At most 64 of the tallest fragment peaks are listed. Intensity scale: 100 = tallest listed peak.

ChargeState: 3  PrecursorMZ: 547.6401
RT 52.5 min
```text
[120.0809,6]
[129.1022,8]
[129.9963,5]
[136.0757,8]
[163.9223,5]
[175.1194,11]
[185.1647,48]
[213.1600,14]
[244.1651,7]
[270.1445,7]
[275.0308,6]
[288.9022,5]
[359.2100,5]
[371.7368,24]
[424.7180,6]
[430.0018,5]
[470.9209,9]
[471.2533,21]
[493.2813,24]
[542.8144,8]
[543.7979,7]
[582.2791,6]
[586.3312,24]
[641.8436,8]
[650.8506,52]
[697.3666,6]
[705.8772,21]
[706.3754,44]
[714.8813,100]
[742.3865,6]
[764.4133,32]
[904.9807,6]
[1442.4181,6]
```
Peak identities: 175.12: y1, 371.74: y6(2+), 493.28: y8(2+), 542.81: y9(2+), 586.33: y10(2+), 650.85: y11(2+), 714.88: y12(2+), 764.41: y13(2+), 213.16: b2, 641.84: y11-H2O(2+), 705.88: y12-H2O(2+), 706.38: y12-NH3(2+), 185.16: a2
Shortlist:
1. IVQESVQDLQVARR: 99%
Mods: none
Chemical formula: C69H121N23O23
Mass error: -1.3 ppm
Explained intensity: 74%
Organism: Trichoplusia ni
Precursor neutral mass: 1639.898 Da
Residues whose order the peaks leave open: Q7-D8, L9-R13

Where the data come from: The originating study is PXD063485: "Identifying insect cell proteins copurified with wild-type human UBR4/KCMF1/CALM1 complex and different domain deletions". Biological source: Trichoplusia ni. The sample: strain: High Five cells; material: purified recombinant human UBR4/KCMF1/CALM1 complex with copurified insect proteins; extract: HisTrap affinity and size-exclusion purification. The proteins were cleaved with trypsin. Instrument = Orbitrap Exploris 480; fragmentation = HCD.